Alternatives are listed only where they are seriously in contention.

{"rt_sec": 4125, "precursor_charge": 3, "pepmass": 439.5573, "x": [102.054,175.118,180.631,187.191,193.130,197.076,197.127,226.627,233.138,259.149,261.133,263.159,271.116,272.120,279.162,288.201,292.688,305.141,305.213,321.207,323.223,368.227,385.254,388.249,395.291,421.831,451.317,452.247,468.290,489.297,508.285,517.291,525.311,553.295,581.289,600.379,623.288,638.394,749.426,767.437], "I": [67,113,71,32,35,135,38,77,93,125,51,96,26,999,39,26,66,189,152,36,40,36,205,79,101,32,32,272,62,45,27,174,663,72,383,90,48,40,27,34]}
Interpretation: (tmtpro)-M(ox)ELGT(ph)PLR
Confidence in the match: 99%
Monoisotopic mass: 1315.6532 Da
Precursor error: -2.4 ppm
Bond coverage: 6 of 7
Matched peaks: {"imm E": 102.054, "y(1)": 175.118, "y(3)(2+)": 193.130, "y(5)-H3PO4(2+)": 263.159, "y(2)": 288.201, "intact tag": 305.213, "y(3)-NH3": 368.227, "y(3)": 385.254, "b(1)": 452.247, "y(4)-H3PO4": 468.290, "b(2)-CH4SO": 517.291, "y(5)-H3PO4": 525.311, "a(2)": 553.295, "b(2)": 581.289, "y(5)": 623.288, "y(6)-H3PO4": 638.394, "y(7)-H3PO4": 767.437}

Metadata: Sample conditions: fraction: 1. Enzyme: trypsin. Dissociation method: HCD.